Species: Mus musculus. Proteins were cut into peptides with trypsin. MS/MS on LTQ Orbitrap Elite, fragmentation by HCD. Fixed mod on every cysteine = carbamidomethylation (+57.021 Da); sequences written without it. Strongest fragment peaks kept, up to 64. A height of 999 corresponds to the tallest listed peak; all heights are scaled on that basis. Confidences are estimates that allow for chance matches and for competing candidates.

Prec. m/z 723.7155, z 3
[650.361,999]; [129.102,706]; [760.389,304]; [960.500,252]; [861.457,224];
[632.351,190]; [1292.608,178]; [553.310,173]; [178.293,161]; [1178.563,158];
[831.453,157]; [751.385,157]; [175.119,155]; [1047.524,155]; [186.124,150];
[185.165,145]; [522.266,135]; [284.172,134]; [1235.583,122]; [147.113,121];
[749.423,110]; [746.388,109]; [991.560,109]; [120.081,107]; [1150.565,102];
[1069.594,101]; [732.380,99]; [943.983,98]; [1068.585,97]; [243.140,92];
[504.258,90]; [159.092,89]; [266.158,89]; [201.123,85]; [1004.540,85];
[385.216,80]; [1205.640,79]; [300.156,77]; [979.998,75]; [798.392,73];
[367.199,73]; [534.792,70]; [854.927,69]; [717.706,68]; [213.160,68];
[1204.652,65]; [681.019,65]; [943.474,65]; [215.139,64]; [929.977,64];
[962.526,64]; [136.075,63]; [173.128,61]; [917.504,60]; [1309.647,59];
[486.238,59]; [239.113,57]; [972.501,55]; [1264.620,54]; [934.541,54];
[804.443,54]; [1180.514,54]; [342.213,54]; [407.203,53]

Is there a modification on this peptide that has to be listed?
No, none to report.

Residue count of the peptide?
Number of residues: 19.

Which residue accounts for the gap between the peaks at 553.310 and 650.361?
For a gap of 97.051, the match is proline (P), with residue mass 97.053.

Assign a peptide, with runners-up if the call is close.
FLREWVESMGGKVPPATHK
Certainty: confident, 99%
Alternatives: nothing close

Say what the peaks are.
y1 +K 147.113, y2 +H 284.172, y3 +T 385.216, y5 +PA 553.310, y6 +P 650.361, y7 +V 749.423, y9 +GK 934.541, y10 +G 991.560, b5 732.380, b6 +V 831.453, b7 +E 960.500, b8 +S 1047.524, b9 +M 1178.563, b10 +G 1235.583, b11 +G 1292.608, b13 2+ +KV 760.389, b17 2+ 943.474, y1-H2O 129.102, y6-H2O 632.351, y9-NH3 917.504, b13-H2O 2+ 751.385, a9 1150.565, a11 1264.620, prec-H2O 3+ 717.706, internal GK 186.124, internal TH 239.113, internal GGKV 342.213, internal PPAT 367.199, internal PATH 407.203, internal PPATH 504.258, Imm-F 120.081, Imm-W 159.092, b17 2+ M+1 943.983